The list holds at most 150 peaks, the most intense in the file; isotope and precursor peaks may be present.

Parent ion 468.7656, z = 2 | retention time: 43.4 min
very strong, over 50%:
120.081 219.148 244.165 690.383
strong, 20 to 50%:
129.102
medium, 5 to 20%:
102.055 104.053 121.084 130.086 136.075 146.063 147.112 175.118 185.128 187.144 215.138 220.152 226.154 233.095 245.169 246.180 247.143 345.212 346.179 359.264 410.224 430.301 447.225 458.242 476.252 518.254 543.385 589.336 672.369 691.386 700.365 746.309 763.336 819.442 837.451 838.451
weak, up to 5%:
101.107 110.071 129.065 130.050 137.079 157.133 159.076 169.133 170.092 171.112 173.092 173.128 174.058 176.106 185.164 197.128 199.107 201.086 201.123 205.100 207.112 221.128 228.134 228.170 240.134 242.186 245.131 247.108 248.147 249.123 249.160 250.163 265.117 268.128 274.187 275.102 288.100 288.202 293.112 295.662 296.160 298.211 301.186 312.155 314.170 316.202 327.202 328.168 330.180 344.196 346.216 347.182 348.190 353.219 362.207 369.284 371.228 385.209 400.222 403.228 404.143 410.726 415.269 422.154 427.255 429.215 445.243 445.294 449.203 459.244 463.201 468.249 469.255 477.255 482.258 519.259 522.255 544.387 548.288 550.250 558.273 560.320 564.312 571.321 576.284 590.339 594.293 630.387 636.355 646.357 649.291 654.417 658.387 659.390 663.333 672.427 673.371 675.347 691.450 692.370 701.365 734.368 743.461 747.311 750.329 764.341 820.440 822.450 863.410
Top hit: VFTIMTPK 99%
PTMs: none
Formula: C44H73N9O11S
Mass error: +1.7 ppm
Explained intensity: 68%
Labelled peaks: [(101.107, "imm. K"), (104.053, "imm. M"), (120.081, "imm. F"), (121.084, "imm. F isotope"), (129.102, "y1-H2O"), (130.086, "y1-NH3"), (147.112, "y1"), (171.112, "TP-CO internal"), (187.144, "TI-CO internal"), (197.128, "TI-H2O internal"), (199.107, "TP internal"), (205.100, "MT-CO internal"), (215.138, "TI internal"), (219.148, "a2"), (220.152, "a2 isotope"), (221.128, "FT-CO internal"), (226.154, "y2-H2O"), (233.095, "MT internal"), (244.165, "y2"), (245.131, "IM internal"), (245.169, "y2 isotope"), (247.143, "b2"), (248.147, "b2 isotope"), (249.123, "FT internal"), (327.202, "y3-H2O"), (328.168, "TIM-H2O internal"), (330.180, "b3-H2O"), (344.196, "FTI-H2O internal"), (345.212, "y3"), (346.179, "TIM internal"), (346.216, "y3 isotope"), (347.182, "TIM internal isotope"), (348.190, "b3"), (362.207, "FTI internal"), (410.224, "y7-H2O++"), (410.726, "y7-H2O++ isotope"), (447.225, "TIMT internal"), (458.242, "y4-H2O"), (459.244, "y4-H2O isotope"), (476.252, "y4"), (477.255, "y4 isotope"), (571.321, "y5-H2O"), (589.336, "y5"), (590.339, "y5 isotope"), (672.369, "y6-H2O"), (673.371, "y6-H2O isotope"), (675.347, "b6-H2O"), (690.383, "y6"), (691.386, "y6 isotope"), (819.442, "y7-H2O"), (820.440, "y7-H2O isotope"), (837.451, "y7"), (838.451, "y7 isotope")]
Probably mixed in: IKEYEAELALVK (3+, m/z 469.27): b2 242.186, y2 246.180, y3 359.264, b3 371.228, y4 430.301, y5 543.385, b5 663.333, y6 672.427, b6 734.368, y7 743.461, b7 863.410

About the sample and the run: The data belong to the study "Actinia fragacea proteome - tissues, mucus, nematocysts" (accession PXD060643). The origin of the sample is Actinia fragacea. The sample: material: nematocysts; extract: SDT buffer protein extract, trypsin digest. Proteins were digested with trypsin. Data were collected on Q Exactive HF.